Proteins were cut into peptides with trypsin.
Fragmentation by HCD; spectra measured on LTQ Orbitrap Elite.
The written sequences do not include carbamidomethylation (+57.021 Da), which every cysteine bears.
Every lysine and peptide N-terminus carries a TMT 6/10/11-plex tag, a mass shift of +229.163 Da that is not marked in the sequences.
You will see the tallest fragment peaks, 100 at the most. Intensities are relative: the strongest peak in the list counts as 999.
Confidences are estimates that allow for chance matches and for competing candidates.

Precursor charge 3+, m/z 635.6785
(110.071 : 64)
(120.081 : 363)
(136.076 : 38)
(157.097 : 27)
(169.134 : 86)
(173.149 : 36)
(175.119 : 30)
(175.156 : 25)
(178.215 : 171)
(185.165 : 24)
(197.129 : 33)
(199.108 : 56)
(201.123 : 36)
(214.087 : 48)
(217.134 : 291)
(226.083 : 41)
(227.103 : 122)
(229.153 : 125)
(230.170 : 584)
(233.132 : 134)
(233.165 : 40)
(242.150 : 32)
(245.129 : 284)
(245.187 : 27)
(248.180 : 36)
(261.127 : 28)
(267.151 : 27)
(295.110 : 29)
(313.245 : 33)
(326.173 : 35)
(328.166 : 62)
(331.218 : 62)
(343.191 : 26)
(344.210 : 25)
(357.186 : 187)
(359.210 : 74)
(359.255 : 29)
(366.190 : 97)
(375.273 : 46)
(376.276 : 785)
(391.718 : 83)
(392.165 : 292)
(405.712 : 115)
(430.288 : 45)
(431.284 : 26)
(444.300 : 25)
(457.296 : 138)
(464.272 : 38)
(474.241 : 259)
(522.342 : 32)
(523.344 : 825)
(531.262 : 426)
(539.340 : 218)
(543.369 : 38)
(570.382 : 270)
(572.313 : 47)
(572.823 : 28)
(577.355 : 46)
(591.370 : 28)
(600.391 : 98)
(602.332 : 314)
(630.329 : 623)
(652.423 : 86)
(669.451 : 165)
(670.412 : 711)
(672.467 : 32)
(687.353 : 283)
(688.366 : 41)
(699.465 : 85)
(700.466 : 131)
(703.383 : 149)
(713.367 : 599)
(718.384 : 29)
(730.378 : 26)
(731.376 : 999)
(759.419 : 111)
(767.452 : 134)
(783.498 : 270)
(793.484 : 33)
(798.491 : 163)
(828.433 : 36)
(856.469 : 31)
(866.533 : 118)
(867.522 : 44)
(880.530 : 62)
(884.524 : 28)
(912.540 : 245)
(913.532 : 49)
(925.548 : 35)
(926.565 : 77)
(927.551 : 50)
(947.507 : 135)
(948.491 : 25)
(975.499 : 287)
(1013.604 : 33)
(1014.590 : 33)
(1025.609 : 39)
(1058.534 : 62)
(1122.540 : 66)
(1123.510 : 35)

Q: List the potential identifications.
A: EDGVTPFM(ox)IFFK
Chance of being right: 0.99

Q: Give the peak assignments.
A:
mz,ion
120.081,F immonium
157.097,int GV
199.108,int TP
201.123,int VT
217.134,int PF-CO
230.170,intact tag
233.132,int M(ox)I-CO
245.129,int PF
261.127,int M(ox)I
295.110,int FM(ox)
331.218,a1
359.210,b1
376.276,y1
392.165,int PFM(ox)
474.241,b2
523.344,y2
531.262,b3
602.332,a4
630.329,b4
670.412,y3
703.383,a5
713.367,b5-H2O
731.376,b5
783.498,y4
828.433,b6
866.533,y5-CH4SO
947.507,a7
975.499,b7
1013.604,y6-CH4SO
1058.534,b8-CH4SO
1122.540,b8

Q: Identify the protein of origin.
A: Translationally-controlled tumor protein (Tpt1, P63028), residues 153 to 164.

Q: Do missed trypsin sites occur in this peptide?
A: No missed cleavages.

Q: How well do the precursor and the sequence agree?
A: Expected m/z 635.6793; deviation -1.2 ppm.